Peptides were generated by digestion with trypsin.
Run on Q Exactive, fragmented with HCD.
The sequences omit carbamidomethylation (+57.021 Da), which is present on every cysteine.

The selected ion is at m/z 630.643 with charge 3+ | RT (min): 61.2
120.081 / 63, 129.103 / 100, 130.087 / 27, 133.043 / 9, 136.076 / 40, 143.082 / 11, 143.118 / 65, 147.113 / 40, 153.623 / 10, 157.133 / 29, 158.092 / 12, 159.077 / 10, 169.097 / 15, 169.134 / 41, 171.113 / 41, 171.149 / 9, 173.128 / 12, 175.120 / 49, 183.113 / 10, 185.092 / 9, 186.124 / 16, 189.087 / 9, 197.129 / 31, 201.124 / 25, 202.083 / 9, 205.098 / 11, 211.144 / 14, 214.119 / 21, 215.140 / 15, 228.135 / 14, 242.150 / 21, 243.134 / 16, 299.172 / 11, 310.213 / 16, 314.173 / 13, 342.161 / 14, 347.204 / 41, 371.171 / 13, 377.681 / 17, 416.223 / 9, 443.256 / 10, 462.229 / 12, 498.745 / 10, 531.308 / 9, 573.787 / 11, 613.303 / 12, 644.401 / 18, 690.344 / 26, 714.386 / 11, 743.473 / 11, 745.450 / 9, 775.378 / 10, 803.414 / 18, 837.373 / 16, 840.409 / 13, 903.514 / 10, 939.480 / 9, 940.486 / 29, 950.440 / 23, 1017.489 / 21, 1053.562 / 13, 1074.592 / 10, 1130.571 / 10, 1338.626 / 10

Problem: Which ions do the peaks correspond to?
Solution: y1 175.120; y3 347.204; y4 462.229; y6 690.344; y7 803.414; y8 940.486; y9 1053.562; b2 171.113; b3 242.150; b10 950.440; y1-NH3 158.092; a2 143.118; GSG internal 202.083; VAAG internal 299.172; imm. C(cam) 133.043; imm. Y 136.076

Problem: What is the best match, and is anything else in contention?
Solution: AVAAGSGCYIHIVEN[Deamidated]TAR - 99%